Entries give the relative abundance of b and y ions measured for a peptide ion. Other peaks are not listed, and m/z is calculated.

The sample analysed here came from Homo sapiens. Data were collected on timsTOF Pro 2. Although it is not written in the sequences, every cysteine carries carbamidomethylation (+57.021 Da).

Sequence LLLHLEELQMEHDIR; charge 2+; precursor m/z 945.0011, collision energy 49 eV
```
288.203 [42] <y(2)>
477.318 [38] <b(4)>
540.289 [26] <y(4)>
590.402 [100] <b(5)>
669.331 [20] <y(5)>
719.445 [62] <b(6)>
800.372 [50] <y(6)>
848.488 [30] <b(7)>
928.431 [30] <y(7)>
961.572 [32] <b(8)>
1041.515 [34] <y(8)>
1089.630 [35] <b(9)>
1170.557 [56] <y(9)>
1299.600 [19] <y(10)>
1349.713 [39] <b(11)>
1412.684 [34] <y(11)>
1549.743 [39] <y(12)>
1662.827 [29] <y(13)>
```

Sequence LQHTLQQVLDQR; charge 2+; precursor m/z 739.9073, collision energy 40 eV
```
242.150 [51] <b(2)>
303.178 [56] <y(2)>
379.209 [67] <b(3)>
418.204 [54] <y(3)>
480.257 [100] <b(4)>
531.289 [23] <y(4)>
593.341 [97] <b(5)>
630.357 [23] <y(5)>
721.399 [14] <b(6)>
758.416 [40] <y(6)>
849.458 [59] <b(7)>
886.474 [22] <y(7)>
948.526 [47] <b(8)>
999.558 [34] <y(8)>
1061.610 [33] <b(9)>
1100.606 [63] <y(9)>
1176.637 [52] <b(10)>
1237.665 [7] <y(10)>
1365.723 [24] <y(11)>
```

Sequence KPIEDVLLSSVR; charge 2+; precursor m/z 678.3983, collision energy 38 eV
```
226.155 [89] <b(2)>
339.239 [89] <b(3)>
361.219 [33] <y(3)>
448.251 [46] <y(4)>
468.282 [100] <b(4)>
561.336 [70] <y(5)>
583.309 [48] <b(5)>
674.420 [55] <y(6)>
682.377 [88] <b(6)>
773.488 [71] <y(7)>
795.461 [57] <b(7)>
888.515 [79] <y(8)>
908.545 [49] <b(8)>
1017.557 [70] <y(9)>
1130.642 [93] <y(10)>
1181.678 [31] <b(11)>
1227.694 [73] <y(11)>
```

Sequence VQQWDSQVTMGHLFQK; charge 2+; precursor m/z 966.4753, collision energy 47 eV
```
356.193 [91] <b(3)>
422.240 [63] <y(3)>
535.324 [79] <y(4)>
542.272 [51] <b(4)>
657.299 [57] <b(5)>
672.383 [57] <y(5)>
729.404 [68] <y(6)>
744.331 [55] <b(6)>
860.445 [10] <y(7)>
872.390 [100] <b(7)>
961.492 [67] <y(8)>
971.458 [66] <b(8)>
1060.561 [82] <y(9)>
1072.506 [81] <b(9)>
1188.619 [31] <y(10)>
1275.651 [68] <y(11)>
1390.678 [63] <y(12)>
1397.627 [34] <b(12)>
1510.711 [38] <b(13)>
1576.758 [60] <y(13)>
```

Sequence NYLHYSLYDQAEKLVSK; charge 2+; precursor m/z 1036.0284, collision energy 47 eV
```
278.114 [80] <b(2)>
333.213 [65] <y(3)>
391.198 [52] <b(3)>
446.297 [49] <y(4)>
528.257 [100] <b(4)>
691.320 [67] <b(5)>
774.472 [47] <y(7)>
891.436 [87] <b(7)>
902.531 [40] <y(8)>
1054.499 [66] <b(8)>
1169.526 [65] <b(9)>
1180.621 [25] <y(10)>
1293.705 [24] <y(11)>
1380.737 [34] <y(12)>
1543.800 [54] <y(13)>
1625.759 [23] <b(13)>
```

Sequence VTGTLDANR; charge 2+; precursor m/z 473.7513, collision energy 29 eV
```
201.123 [28] <b(2)>
360.199 [47] <y(3)>
475.226 [59] <y(4)>
588.310 [57] <y(5)>
689.358 [36] <y(6)>
746.379 [100] <y(7)>
847.427 [56] <y(8)>
```

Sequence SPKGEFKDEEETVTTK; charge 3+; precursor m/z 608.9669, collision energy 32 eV
```
349.208 [74] <y(3)>
445.224 [27] <b(8)^2>
448.277 [12] <y(4)>
499.251 [21] <b(5)>
509.746 [100] <b(9)^2>
549.324 [31] <y(5)>
638.788 [49] <b(11)^2>
646.320 [24] <b(6)>
678.367 [35] <y(6)>
689.312 [42] <b(12)^2>
738.846 [46] <b(13)^2>
756.857 [56] <y(13)^2>
807.409 [24] <y(7)>
820.904 [37] <y(14)^2>
869.431 [46] <y(15)^2>
936.452 [16] <y(8)>
1051.479 [42] <y(9)>
1179.574 [26] <y(10)>
```

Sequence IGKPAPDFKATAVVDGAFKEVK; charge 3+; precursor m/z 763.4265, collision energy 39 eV
```
299.208 [69] <b(3)>
447.240 [80] <y(8)^2>
477.774 [64] <b(9)^2>
496.774 [71] <y(9)^2>
503.319 [43] <y(4)>
599.335 [67] <b(12)^2>
679.377 [17] <b(7)>
698.403 [100] <b(14)^2>
721.424 [24] <y(6)>
778.446 [31] <y(7)>
826.446 [29] <b(8)>
893.473 [40] <y(8)>
893.480 [48] <b(18)^2>
911.491 [32] <y(17)^2>
954.541 [35] <b(9)>
992.541 [75] <y(9)>
995.536 [53] <y(19)^2>
1022.049 [74] <b(20)^2>
1059.583 [71] <y(20)^2>
1091.609 [78] <y(10)>
1126.625 [22] <b(11)>
1162.647 [67] <y(11)>
1334.731 [29] <y(13)>
```

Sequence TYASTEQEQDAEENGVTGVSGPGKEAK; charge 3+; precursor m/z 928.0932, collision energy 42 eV
```
218.150 [48] <y(2)>
265.118 [41] <b(2)>
336.155 [65] <b(3)>
423.187 [75] <b(4)>
515.780 [53] <y(11)^2>
629.362 [50] <y(6)>
650.846 [100] <y(14)^2>
653.278 [85] <b(6)>
686.383 [45] <y(7)>
715.368 [39] <y(15)^2>
773.415 [48] <y(8)>
779.889 [71] <y(16)^2>
781.336 [43] <b(7)>
872.484 [36] <y(9)>
910.379 [15] <b(8)>
929.505 [45] <y(10)>
936.950 [50] <y(19)^2>
1001.472 [34] <y(20)^2>
1030.553 [52] <y(11)>
1065.501 [62] <y(21)^2>
1129.621 [45] <y(12)>
1130.022 [95] <y(22)^2>
1180.546 [52] <y(23)^2>
1224.062 [66] <y(24)^2>
1224.501 [20] <b(11)>
1259.581 [50] <y(25)^2>
1353.544 [45] <b(12)>
```

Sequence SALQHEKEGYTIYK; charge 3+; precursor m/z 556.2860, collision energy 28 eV
```
272.160 [52] <b(3)>
310.176 [100] <y(2)>
372.700 [24] <y(6)^2>
423.260 [34] <y(3)>
490.743 [65] <b(9)^2>
501.269 [46] <y(8)^2>
537.278 [45] <b(5)>
565.790 [59] <y(9)^2>
622.799 [53] <b(11)^2>
634.320 [79] <y(10)^2>
666.321 [6] <b(6)>
679.341 [55] <b(12)^2>
698.349 [42] <y(11)^2>
744.393 [29] <y(6)>
754.891 [54] <y(12)^2>
760.873 [47] <b(13)^2>
790.409 [42] <y(13)^2>
794.416 [34] <b(7)>
873.435 [39] <y(7)>
1001.530 [48] <y(8)>
1130.573 [41] <y(9)>
1143.543 [26] <b(10)>
1267.632 [6] <y(10)>
```

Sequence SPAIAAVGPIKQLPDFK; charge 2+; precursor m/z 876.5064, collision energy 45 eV
```
256.129 [56] <b(3)>
294.181 [48] <y(2)>
369.213 [59] <b(4)>
440.250 [88] <b(5)>
506.261 [46] <y(4)>
511.287 [57] <b(6)>
610.356 [50] <b(7)>
619.345 [78] <y(5)>
667.377 [39] <b(8)>
747.404 [50] <y(6)>
875.499 [43] <y(7)>
877.514 [100] <b(10)>
1085.635 [25] <y(9)>
1133.668 [34] <b(12)>
1142.657 [39] <y(10)>
1241.725 [30] <y(11)>
1246.752 [28] <b(13)>
1312.762 [30] <y(12)>
1383.799 [20] <y(13)>
1458.832 [41] <b(15)>
```

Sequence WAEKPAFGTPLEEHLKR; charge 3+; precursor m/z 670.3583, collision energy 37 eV
```
387.166 [23] <b(3)>
406.225 [72] <y(6)^2>
416.298 [97] <y(3)>
511.293 [97] <y(8)^2>
515.261 [56] <b(4)>
553.357 [62] <y(4)>
590.328 [75] <y(10)^2>
663.862 [95] <y(11)^2>
664.338 [100] <b(12)^2>
682.399 [50] <y(5)>
699.380 [69] <y(12)^2>
747.907 [90] <y(13)^2>
797.388 [30] <b(14)^2>
811.442 [47] <y(6)>
811.954 [68] <y(14)^2>
830.420 [78] <b(7)>
876.476 [79] <y(15)^2>
887.441 [58] <b(8)>
911.994 [69] <y(16)^2>
917.978 [81] <b(16)^2>
924.526 [33] <y(7)>
988.489 [35] <b(9)>
1021.579 [46] <y(8)>
1122.627 [16] <y(9)>
1179.648 [37] <y(10)>
1198.625 [33] <b(11)>
1397.754 [37] <y(12)>
```